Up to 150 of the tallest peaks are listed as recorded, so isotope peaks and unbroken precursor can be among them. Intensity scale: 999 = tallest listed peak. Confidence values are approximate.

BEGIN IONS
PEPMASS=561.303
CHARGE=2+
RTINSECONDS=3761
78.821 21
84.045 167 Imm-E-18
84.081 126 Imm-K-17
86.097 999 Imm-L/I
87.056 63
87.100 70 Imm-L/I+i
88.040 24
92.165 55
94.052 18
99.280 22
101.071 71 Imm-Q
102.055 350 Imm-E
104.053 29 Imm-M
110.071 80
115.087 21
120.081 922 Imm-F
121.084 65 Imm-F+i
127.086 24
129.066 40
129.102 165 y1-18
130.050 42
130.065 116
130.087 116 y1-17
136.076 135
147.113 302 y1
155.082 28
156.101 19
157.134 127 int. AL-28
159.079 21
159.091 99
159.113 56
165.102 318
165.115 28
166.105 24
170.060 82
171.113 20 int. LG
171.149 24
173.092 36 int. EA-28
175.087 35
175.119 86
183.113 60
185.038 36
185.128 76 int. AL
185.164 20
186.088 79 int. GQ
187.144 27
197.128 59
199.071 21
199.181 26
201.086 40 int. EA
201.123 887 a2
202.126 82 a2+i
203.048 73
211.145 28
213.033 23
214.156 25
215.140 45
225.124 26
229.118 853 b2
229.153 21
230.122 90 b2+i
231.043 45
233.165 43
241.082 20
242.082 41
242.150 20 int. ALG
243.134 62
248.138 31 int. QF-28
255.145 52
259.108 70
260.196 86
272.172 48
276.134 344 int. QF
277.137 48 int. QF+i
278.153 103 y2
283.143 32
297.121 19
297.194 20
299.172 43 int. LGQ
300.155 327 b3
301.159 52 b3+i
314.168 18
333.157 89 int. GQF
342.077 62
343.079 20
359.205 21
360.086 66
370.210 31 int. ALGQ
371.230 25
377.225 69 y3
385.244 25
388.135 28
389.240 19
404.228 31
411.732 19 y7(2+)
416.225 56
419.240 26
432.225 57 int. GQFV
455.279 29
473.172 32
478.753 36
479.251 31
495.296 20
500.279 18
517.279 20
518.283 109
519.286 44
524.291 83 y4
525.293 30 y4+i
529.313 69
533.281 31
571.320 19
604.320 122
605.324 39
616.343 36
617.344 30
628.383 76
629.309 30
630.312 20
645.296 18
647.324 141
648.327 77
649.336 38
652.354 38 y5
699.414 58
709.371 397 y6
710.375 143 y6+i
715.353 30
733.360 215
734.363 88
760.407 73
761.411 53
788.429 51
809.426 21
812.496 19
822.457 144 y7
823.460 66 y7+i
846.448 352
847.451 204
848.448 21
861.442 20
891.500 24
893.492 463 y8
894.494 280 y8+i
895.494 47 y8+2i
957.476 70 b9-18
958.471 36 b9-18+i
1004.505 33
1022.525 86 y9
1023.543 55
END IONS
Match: VEALGQFVMK
Confidence: confident
Elemental formula: C51H84N12O14S
Theoretical neutral mass: 1120.5951 Da
Share of listed intensity explained: 62%
Protein match: Guanine nucleotide-binding protein subunit beta-5 (Gnb5, P62881)
Protein's organism: Mus musculus

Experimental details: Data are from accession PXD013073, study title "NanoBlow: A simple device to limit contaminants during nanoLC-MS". The sample derives from Mus musculus. Recorded for this sample: material: brain tryptic digest; dose: 100 ng peptide injected. The peptides result from digestion with trypsin. Peptides were fragmented with HCD and the spectra were recorded on Q Exactive.